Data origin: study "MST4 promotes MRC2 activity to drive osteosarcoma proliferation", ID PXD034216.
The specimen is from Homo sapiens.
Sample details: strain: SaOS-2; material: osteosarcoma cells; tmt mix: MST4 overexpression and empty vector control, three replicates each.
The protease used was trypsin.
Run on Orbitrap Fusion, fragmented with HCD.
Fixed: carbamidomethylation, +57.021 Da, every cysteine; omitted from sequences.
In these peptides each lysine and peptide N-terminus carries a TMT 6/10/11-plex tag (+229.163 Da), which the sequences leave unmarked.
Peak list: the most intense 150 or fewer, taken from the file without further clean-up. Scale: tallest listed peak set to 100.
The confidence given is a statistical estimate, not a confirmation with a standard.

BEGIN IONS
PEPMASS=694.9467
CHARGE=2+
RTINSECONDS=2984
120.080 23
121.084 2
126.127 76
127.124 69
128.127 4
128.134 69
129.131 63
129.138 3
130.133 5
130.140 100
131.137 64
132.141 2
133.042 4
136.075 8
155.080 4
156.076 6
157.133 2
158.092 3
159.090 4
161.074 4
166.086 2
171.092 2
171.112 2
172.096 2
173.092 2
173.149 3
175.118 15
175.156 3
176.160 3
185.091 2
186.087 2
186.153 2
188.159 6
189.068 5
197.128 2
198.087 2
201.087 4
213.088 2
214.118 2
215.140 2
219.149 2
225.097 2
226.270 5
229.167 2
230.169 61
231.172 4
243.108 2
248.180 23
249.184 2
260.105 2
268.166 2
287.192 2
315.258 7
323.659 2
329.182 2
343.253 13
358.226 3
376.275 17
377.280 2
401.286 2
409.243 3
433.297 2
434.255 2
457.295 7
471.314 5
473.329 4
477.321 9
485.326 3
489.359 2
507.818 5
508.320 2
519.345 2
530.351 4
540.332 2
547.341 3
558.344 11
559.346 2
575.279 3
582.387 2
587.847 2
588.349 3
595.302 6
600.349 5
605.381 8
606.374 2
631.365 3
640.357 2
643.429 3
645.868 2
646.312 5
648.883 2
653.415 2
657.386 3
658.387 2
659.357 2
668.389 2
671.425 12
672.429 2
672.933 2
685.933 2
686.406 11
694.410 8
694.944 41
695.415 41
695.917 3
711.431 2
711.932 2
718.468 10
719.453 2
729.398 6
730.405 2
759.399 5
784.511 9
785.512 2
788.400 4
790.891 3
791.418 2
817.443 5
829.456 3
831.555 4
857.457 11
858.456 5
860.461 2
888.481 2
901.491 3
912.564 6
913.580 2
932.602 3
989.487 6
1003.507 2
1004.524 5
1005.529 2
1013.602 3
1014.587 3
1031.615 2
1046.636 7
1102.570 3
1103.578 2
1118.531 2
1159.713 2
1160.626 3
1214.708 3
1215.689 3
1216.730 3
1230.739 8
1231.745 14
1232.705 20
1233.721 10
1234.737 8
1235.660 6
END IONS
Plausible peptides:
1. LNTLLQTK: 99%
Modifications: only the fixed ones; Elemental formula: C57[13C]8H115N13[15N]2O17; Matched intensity: 59%; Bonds covered: 7 of 7; From protein: Neurobeachin-like protein 1 (NBEAL1, Q6ZS30); Position in protein: 1596-1603; Species: Homo sapiens; Measured neutral mass: 1387.879 Da
Fragment assignments: reporter 126.127; reporter 127.124; reporter 128.127; reporter 128.134; reporter 129.131; reporter 129.138; reporter 130.133; reporter 130.140; reporter 131.137; reporter 13C 132.141; tag ion 230.169; tag ion 13C 231.172; a1 315.258; internal-NTL 329.182; b1 343.253; y1 376.275; y1 13C 377.280; b2 457.295; y2 477.321; a3 530.351; b3-H2O 540.332; b3 558.344; b3 13C 559.346; y3-NH3 588.349; y3 605.381; a4 643.429; b4-H2O 653.415; b4 671.425; b4 13C 672.429; prec-H2O++ 685.933; prec++ 694.944; y4 718.468; b5 784.511; b5 13C 785.512; y5 831.555; b6 912.564; y6 932.602; y7 1046.636